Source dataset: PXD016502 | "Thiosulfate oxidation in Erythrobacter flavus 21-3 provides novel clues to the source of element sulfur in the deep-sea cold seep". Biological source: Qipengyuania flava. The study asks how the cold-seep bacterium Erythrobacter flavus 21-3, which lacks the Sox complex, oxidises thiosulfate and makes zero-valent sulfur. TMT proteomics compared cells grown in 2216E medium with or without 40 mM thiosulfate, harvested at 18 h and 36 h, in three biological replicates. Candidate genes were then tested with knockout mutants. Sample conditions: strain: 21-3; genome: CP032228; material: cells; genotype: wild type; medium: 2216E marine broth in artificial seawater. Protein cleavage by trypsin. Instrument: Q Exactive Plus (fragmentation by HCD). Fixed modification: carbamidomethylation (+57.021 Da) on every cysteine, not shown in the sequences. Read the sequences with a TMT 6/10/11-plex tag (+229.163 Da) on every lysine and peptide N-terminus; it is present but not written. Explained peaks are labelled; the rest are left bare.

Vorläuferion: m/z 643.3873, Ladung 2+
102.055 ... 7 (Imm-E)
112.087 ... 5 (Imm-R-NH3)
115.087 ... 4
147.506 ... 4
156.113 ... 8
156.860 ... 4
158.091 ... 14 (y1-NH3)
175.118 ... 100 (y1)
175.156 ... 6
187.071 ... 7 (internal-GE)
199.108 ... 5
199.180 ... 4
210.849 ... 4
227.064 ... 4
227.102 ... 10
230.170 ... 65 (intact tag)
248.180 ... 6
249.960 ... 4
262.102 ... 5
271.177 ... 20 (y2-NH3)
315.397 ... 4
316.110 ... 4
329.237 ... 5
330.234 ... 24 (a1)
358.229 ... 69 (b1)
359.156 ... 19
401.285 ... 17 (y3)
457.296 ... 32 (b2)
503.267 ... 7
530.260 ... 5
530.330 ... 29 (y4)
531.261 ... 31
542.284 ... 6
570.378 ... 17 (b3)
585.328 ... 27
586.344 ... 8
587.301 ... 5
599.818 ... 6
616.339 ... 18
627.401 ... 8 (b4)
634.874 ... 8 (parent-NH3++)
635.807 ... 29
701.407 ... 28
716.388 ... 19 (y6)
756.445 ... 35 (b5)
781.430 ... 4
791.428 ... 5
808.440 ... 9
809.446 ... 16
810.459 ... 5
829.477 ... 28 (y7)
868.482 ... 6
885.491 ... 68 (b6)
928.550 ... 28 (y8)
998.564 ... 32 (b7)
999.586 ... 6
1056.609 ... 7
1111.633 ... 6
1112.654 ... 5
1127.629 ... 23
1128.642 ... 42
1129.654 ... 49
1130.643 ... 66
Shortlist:
- QVLGEEIIR (moderate, 75%)
- QVIGEELLR (very weak, 25%)
These differ only by I and L, which have the same mass.
Measured neutral mass: 1284.760 Da